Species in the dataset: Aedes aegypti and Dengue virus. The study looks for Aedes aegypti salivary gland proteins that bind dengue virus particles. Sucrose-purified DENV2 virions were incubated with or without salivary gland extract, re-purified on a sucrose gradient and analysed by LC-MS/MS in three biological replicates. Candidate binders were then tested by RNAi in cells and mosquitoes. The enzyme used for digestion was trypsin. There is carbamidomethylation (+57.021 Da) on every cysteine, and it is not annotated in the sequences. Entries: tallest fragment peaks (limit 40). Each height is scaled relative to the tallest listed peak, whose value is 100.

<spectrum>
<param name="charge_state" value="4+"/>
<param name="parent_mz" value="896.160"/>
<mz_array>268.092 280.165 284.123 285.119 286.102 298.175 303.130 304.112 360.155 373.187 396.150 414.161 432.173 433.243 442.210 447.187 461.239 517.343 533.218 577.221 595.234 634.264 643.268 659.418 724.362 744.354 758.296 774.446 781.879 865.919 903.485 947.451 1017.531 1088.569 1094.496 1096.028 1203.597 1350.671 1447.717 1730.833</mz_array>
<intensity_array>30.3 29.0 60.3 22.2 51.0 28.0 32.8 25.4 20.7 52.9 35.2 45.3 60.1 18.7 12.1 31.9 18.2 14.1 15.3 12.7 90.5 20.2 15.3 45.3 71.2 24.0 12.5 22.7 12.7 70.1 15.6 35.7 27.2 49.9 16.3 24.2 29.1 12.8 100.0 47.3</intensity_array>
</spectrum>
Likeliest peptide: [+42.0106]-SSSQYYPFQCTPTVYPADPFDANEDAATLRK
How sure: 99%
Elemental formula: C159H229N39O54S; Calculated monoisotopic mass: 3580.6093 Da; Share of listed intensity explained: 90%; Bond coverage: 17 of 30; Protein: Annexin (AaeL_AAEL011302, A0A1S4FST7); Position in protein: 2-32; Species: Aedes aegypti; Precursor neutral mass: 3580.611 Da
Labelled peaks: 1447.717 is y13 | 595.234 is b5 | 724.362 is y13++ | 865.919 is y16++ | 284.123 is internal PAD | 432.173 is b4 | 373.187 is internal PFQ | 286.102 is b3-H2O | 1088.569 is y10 | 1730.833 is y16 | 659.418 is y6 | 414.161 is b4-H2O | 947.451 is y17++ | 303.130 is internal SSQ | 447.187 is internal YPAD | 1203.597 is y11 | 280.165 is internal PTV-H2O | 298.175 is internal PTV | 1017.531 is y9 | 304.112 is b3 | 1096.028 is y20++ | 774.446 is y7 | 285.119 is internal SSQ-H2O | 360.155 is internal DPF | 634.264 is internal PFQCT | 461.239 is internal PTVY | 903.485 is y8 | 533.218 is internal PFQC | 643.268 is internal PADPFD | 517.343 is y4 | 1350.671 is y12 | 781.879 is y14++ | 577.221 is b5-H2O | 758.296 is b6